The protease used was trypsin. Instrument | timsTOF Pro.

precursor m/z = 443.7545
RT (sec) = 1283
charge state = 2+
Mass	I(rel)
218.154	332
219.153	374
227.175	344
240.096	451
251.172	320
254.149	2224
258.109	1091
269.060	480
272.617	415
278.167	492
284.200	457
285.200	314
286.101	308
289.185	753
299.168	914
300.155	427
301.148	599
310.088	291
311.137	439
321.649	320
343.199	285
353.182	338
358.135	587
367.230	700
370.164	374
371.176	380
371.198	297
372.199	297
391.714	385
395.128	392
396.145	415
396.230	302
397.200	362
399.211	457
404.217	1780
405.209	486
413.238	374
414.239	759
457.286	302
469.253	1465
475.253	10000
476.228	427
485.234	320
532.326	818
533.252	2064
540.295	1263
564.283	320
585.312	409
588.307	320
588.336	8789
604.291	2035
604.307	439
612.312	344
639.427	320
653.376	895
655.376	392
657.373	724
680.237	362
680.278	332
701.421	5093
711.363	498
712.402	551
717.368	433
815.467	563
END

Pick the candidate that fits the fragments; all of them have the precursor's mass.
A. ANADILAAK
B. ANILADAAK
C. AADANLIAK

Candidate B: ANILADAAK. How many b and y ions does each candidate match? 5 for A, 8 for B and 3 for C.

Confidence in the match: 99%
Peak identities: y2 = 218.15, int IL = 227.18, int ADA = 258.11, y3 = 289.19, b3 = 299.17, int LAD = 300.16, y4 = 404.22, int ILAD = 413.24, y5 = 475.25, y6 = 588.34, y7 = 701.42, y8 = 815.47
Likely interfering peptide: GIIAGGPM(ox)R (2+), giving b3 = 284.20, y4 = 476.23, y5 = 533.25, y6 = 604.29